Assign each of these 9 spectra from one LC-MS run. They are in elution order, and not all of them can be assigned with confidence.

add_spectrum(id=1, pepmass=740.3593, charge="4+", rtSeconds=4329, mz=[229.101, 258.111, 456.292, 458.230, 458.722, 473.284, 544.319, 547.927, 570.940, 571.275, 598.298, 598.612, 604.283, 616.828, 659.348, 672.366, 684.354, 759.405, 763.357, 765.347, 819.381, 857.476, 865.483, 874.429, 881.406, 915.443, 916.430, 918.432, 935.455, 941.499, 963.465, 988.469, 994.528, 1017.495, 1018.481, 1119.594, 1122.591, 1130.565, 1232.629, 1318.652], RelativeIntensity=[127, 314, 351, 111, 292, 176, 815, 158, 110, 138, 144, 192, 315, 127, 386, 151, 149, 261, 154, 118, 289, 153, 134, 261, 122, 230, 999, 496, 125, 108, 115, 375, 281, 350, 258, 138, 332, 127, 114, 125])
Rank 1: KEDFDKPMVGIANGHSTITPC[+57.0215]N[+0.9840]AGLQR at M+1, favoured
Precursor neutral mass: 2957.408 Da (M+1 peak)
Fragment assignments: 458.722: y8^2, 473.284: y4, 544.319: y5, 659.348: y6, 763.357: b6, 819.381: y7, 916.430: y8, 1017.495: y9, 1130.565: y10, 1318.652: y12

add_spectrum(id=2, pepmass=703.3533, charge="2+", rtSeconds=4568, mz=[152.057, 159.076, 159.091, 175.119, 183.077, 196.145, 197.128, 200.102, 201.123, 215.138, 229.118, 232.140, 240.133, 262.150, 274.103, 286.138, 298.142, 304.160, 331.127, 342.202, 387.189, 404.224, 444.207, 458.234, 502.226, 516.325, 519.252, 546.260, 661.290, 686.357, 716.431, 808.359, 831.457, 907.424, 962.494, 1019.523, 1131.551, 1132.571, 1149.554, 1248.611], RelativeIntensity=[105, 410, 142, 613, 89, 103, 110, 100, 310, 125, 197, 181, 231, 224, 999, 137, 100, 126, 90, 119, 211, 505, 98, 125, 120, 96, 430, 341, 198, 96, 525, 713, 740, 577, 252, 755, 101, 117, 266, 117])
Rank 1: SADLGMN[+0.9840]TVLVER, secure
Mods: deamidation on N7
Theoretical neutral mass: 1404.6919 Da
Precursor neutral mass: 1404.692 Da
Fragment assignments: 159.076: b2, 175.119: y1, 201.123: int TV, 229.118: int DL, 274.103: b3, 286.138: int DLG, 304.160: y2, 342.202: int LVE, 387.189: b4, 444.207: b5, 716.431: y6, 831.457: y7, 962.494: y8, 1019.523: y9

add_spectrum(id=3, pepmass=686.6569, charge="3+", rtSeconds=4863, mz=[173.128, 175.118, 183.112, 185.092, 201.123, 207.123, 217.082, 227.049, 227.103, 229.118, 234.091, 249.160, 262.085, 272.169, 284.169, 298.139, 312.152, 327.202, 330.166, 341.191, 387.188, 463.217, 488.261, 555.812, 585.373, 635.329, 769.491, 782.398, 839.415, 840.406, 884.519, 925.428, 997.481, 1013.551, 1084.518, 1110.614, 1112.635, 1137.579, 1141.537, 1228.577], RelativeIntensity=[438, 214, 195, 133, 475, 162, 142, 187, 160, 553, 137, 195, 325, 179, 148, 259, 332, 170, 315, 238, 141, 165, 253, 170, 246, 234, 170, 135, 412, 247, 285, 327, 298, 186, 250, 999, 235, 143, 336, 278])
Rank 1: IDTVAAN[+0.9840]GSSGSGTGFFFGHK, probable
Mods: deamidation on N7
Theoretical neutral mass: 2056.9490 Da
Precursor neutral mass: 2056.949 Da
Fragment assignments: 201.123: a2, 217.082: int DT, 229.118: b2, 284.169: y2, 312.152: b3-H2O, 330.166: b3, 341.191: y3, 387.188: int DTVA, 488.261: y4, 635.329: y5, 782.398: y6, 839.415: y7, 997.481: y9, 1084.518: y10, 1141.537: y11, 1228.577: y12

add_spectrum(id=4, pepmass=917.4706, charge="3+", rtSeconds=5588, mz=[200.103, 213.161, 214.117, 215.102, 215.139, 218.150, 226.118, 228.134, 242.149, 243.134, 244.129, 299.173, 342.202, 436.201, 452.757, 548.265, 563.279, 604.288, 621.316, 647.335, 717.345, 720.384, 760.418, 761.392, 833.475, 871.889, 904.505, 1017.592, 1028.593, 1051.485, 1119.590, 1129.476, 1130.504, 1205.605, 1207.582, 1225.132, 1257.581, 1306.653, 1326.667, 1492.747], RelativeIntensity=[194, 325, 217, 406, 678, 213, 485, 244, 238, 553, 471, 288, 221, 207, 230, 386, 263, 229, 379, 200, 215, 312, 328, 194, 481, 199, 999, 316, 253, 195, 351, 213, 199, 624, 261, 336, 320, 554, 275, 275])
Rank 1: VDSPDTFERPIYAGNAIAIVK[+57.0215]SSDK, uncertain
Precursor neutral mass: 2749.390 Da
Fragment assignments: 215.102: b2, 244.129: y2-H2O, 436.201: y4, 452.757: y8^2, 604.288: y5-NH3, 621.316: y5, 720.384: y6, 833.475: y7, 904.505: y8, 1017.592: y9, 1225.132: y22^2

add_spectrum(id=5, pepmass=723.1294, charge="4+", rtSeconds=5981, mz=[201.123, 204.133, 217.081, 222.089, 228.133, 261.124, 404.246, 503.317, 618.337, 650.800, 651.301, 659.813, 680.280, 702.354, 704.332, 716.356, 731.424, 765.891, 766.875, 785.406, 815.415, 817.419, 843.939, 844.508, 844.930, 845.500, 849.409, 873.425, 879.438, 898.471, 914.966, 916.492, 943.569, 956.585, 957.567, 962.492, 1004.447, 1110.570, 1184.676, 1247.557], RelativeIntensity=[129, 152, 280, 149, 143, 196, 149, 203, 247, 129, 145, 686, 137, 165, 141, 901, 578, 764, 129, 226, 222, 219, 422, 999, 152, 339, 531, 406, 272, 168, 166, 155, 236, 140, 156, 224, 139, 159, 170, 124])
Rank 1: IPVFHDDQHGTAIVVGAAVIN[+0.9840]GM[+15.9949]QVVGK, favoured
Precursor neutral mass: 2888.488 Da
Fragment assignments: 204.133: y2, 228.133: int QV, 650.800: b12-H2O^2, 651.301: b12-NH3^2, 659.813: b12^2, 716.356: b13^2, 765.891: b14^2, 785.406: y8-CH4SO, 815.415: b15^2, 843.939: b16^2, 849.409: y8, 879.438: b17^2, 914.966: b18^2, 962.492: y9, 1247.557: b11

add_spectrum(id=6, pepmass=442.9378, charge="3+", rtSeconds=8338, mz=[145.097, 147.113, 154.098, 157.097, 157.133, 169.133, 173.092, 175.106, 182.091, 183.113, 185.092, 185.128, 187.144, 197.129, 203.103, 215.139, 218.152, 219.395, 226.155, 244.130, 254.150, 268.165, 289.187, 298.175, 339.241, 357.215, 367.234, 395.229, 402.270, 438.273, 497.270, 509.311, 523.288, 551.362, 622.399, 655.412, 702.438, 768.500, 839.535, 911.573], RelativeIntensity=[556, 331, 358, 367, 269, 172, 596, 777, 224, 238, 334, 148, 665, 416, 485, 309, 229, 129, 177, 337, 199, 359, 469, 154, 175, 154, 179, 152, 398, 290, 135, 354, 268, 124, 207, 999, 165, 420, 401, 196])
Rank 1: TTLTAAIAT[-18.0106]VLAAK, probable
Mods: dehydration on T9
Theoretical neutral mass: 1325.7919 Da
Precursor neutral mass: 1325.792 Da
Fragment assignments: 145.097: y3^2, 147.113: y1, 157.133: int AI-CO, 173.092: int TA, 175.106: a2, 183.113: int T[-18.0106]V, 185.092: b2-H2O, 185.128: int AI, 187.144: int TL-CO, 197.129: int TL-H2O, 203.103: b2, 215.139: int TL, 218.152: y2, 244.130: int TAA, 254.150: int AT[-18.0106]V, 268.165: int IAT[-18.0106], 289.187: y3, 298.175: b3-H2O, 357.215: int LTAA, 367.234: int IAT[-18.0106]V, 402.270: y4, 655.412: y7, 768.500: y8, 839.535: y9

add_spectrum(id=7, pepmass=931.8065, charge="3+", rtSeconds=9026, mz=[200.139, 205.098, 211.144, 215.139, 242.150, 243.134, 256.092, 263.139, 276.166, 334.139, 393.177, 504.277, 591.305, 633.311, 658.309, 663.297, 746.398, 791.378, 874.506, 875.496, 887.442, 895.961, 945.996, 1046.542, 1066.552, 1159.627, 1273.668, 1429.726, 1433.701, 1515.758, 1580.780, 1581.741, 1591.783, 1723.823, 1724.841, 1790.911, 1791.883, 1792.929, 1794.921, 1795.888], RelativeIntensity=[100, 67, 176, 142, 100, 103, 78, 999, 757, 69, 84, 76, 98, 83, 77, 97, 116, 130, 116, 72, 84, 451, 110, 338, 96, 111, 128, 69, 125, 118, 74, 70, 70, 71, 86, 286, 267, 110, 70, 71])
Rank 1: IN[+0.9840]TGFELQVPLFC[+57.0215]NIGDKIEIDTR, probable; INTGFELQ[+0.9840]VPLFC[+57.0215]NIGDKIEIDTR, outside chance
Mods: deamidation on N2 and carbamidomethylation on C13
Theoretical neutral mass: 2792.4055 Da
Precursor neutral mass: 2792.398 Da
Fragment assignments (first sequence): 205.098: int GF, 211.144: int PL, 215.139: int EL-CO, 242.150: int LQ, 243.134: int EL, 276.166: y2, 334.139: int GFE, 504.277: y4, 633.311: y5, 663.297: b6, 746.398: y6, 874.506: y7, 887.442: y15-NH3^2, 895.961: y15^2, 1046.542: y9, 1159.627: y10, 1273.668: y11, 1433.701: y12, 1580.780: y13, 1790.911: y15

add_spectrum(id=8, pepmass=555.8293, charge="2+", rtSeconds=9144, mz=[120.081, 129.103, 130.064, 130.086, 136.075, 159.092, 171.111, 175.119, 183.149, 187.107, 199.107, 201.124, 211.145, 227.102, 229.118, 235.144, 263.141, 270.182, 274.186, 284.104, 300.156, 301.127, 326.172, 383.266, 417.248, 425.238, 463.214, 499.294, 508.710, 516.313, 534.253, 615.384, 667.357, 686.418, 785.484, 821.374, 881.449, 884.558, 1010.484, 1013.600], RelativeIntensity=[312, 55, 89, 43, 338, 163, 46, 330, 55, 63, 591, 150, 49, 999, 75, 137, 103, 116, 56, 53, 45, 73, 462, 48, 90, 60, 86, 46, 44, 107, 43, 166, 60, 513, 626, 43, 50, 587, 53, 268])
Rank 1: PEVVAVVLER, secure
Mods: none
Theoretical neutral mass: 1109.6445 Da
Precursor neutral mass: 1109.644 Da
Fragment assignments: 171.111: int VA, 175.119: y1, 199.107: a2, 201.124: int EV-CO, 227.102: b2, 229.118: int EV, 270.182: int VVA, 326.172: b3, 383.266: int AVVL, 417.248: y3, 425.238: b4, 499.294: y4-NH3, 516.313: y4, 615.384: y5, 686.418: y6, 785.484: y7, 884.558: y8, 1013.600: y9

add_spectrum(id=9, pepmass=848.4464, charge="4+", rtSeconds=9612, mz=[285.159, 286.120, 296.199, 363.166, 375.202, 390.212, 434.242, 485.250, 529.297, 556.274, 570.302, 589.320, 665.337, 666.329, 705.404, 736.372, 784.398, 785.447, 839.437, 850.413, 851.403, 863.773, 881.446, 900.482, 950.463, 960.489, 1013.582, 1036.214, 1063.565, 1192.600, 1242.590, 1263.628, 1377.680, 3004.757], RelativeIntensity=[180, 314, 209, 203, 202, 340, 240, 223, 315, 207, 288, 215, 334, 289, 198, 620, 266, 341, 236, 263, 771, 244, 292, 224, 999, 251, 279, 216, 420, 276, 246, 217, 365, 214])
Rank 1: GLLGSTGNATLTALSSSQLGALGEQLVN[+0.9840]AQFSQR, uncertain
Precursor neutral mass: 3389.756 Da
Fragment assignments: 363.166: int QFS, 390.212: y3, 529.297: b6, 665.337: y5, 736.372: y6, 851.403: y7, 950.463: y8, 1063.565: y9, 1377.680: y12

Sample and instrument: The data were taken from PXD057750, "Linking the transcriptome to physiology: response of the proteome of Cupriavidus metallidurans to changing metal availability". The biological material was derived from Cupriavidus metallidurans CH34. The sample: medium: Tris-buffered mineral salt medium with sodium gluconate. Proteolysis was carried out with trypsin. Instrument: Orbitrap Exploris 480 (fragmentation by HCD).